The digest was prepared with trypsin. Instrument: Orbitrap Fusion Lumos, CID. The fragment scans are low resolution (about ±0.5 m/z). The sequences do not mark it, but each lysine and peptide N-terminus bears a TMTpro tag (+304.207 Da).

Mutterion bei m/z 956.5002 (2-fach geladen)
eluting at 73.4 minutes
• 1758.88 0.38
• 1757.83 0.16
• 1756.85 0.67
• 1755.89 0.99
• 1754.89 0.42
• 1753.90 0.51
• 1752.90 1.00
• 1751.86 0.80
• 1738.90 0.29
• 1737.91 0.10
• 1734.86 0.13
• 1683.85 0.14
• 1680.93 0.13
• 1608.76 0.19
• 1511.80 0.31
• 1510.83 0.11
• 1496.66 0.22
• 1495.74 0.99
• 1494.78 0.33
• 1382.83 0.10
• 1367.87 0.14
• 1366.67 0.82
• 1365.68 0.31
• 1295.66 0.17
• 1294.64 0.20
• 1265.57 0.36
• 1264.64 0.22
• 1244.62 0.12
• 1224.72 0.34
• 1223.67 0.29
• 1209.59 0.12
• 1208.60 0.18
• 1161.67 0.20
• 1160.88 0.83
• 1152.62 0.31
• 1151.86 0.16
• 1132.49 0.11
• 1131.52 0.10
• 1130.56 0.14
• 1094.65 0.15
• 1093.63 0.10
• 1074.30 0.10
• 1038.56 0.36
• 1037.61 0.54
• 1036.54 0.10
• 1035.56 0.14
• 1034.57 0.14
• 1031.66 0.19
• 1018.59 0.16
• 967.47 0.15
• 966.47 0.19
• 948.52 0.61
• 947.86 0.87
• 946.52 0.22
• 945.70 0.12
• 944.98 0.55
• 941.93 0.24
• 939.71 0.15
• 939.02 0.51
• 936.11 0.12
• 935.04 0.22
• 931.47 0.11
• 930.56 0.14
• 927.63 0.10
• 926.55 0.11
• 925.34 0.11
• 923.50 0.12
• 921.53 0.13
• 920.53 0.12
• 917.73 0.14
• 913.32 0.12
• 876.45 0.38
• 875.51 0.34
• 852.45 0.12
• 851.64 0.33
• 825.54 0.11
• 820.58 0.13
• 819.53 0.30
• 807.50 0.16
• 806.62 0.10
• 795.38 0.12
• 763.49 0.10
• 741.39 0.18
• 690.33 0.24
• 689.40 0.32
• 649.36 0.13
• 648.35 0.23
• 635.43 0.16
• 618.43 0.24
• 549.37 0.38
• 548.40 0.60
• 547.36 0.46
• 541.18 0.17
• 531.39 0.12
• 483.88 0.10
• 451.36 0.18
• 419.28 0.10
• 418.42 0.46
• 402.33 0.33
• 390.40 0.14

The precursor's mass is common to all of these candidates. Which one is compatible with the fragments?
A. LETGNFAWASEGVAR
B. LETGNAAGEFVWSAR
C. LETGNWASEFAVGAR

A

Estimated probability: 0.99
Interpreted peaks: a1 (390.40), y4 (402.33), b1 (418.42), b1+i (419.28), y5 (531.39), b2 (547.36), y6 (618.43), b3 (648.35), b3+i (649.36), y7 (689.40), b5 (819.53), b5+i (820.58), y8 (875.51), y9 (946.52), parent-H2O²⁺ (947.86), b6 (966.47), b7 (1037.61), b7+i (1038.56), y10 (1093.63), b8 (1223.67), y12 (1264.64), b9 (1294.64), b9+i (1295.66), y13 (1365.68), y14 (1494.78), b11 (1510.83), b14 (1737.91)